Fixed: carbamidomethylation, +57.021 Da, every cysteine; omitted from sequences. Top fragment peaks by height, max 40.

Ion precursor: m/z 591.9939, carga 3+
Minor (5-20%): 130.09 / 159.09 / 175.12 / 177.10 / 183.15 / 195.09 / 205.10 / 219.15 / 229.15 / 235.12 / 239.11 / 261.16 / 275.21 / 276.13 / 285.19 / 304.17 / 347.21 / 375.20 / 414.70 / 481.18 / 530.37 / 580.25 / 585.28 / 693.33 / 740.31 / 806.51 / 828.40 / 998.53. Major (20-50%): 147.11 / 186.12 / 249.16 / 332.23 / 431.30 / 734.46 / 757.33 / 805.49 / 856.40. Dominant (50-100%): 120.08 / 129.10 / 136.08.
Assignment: YLNGHGDVIAGFVVGKK, probability 0.99
PTMs: none
Monoisotopic mass: 1772.9574 Da
Cleavages seen: 10 of 16
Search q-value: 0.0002
Protein: L-methionine gamma-lyase (megL, Q73KL7)
Location: 214-230
Observed mass: 1772.960 Da
Order not shown by the fragments: Y1-H5, G6-D7, G11-F12
Peaks accounted for:
* 136.08 = imm(Y)
* 129.10 = y1-H2O
* 120.08 = imm(F)
* 856.40 = b8
* 757.33 = b7
* 431.30 = y4
* 249.16 = a2
* 186.12 = GK internal
* 332.23 = y3
* 805.49 = y8
* 734.46 = y7
* 147.11 = y1
* 530.37 = y5
* 828.40 = a8
* 130.09 = y1-NH3
* 304.17 = GFV internal
* 276.13 = AGF internal
* 375.20 = AGFV internal
* 275.21 = y2
* 285.19 = VGK internal
* 177.10 = GF-CO internal
* 205.10 = GF internal
* 585.28 = b5
* 195.09 = GH internal

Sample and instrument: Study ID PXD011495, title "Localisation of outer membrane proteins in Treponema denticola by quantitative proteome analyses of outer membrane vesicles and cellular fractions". Sample organism: Treponema denticola ATCC 35405. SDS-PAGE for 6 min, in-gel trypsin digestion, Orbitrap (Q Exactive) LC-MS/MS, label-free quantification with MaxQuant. The sample: strain: ATCC 35405. Cleaved with trypsin. The instrument was Q Exactive.